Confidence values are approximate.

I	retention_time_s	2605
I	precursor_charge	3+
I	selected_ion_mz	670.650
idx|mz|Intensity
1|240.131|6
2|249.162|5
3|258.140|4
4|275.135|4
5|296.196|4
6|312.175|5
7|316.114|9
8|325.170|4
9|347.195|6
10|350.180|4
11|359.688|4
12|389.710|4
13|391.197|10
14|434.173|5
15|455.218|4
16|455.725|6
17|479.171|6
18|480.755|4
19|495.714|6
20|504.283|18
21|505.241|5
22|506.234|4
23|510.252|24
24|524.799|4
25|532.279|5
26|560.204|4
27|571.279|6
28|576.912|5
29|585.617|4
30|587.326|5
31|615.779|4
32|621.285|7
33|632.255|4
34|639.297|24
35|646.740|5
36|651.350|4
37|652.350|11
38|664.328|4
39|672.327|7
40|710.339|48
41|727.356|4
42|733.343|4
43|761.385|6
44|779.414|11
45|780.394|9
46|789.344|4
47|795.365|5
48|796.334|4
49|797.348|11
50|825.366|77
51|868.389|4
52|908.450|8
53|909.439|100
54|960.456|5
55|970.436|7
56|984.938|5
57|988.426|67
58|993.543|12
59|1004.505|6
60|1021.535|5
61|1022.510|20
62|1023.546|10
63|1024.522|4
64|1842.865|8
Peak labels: 347.195 y3 +AEK; 510.252 y4 +Y; 639.297 y5 +E; 710.339 y6 +A; 825.366 y7 +D; 988.426 y8 +Y; 615.779 y10++ +EI; 391.197 b3 +FKD; 504.283 b4 +I; 651.350 b5 +F; 780.394 b6 +Q[+0.9840]; 909.439 b7 +E; 455.218 b7++; 1022.510 b8 +I; 258.140 y2-H2O; 621.285 y5-H2O; 1004.505 b8-H2O; 316.114 internal-DAE
Interpretation: FKDIFQ[+0.9840]EIYDAEYAEK (98%)
Modified residues: deamidation on Q6
Formula: C94H132N18O31
Monoisotopic mass: 2008.9306 Da
Intensity explained: 63%
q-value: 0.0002
From protein: Isocitrate dehydrogenase [NADP] (CCNA_02607, A0A0H3C9I5)
Taxon: Caulobacter vibrioides
Order taken from the database: F1-D3, A14-K16

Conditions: The material is from Caulobacter vibrioides NA1000. The protease used was trypsin. Recorded on timsTOF Pro.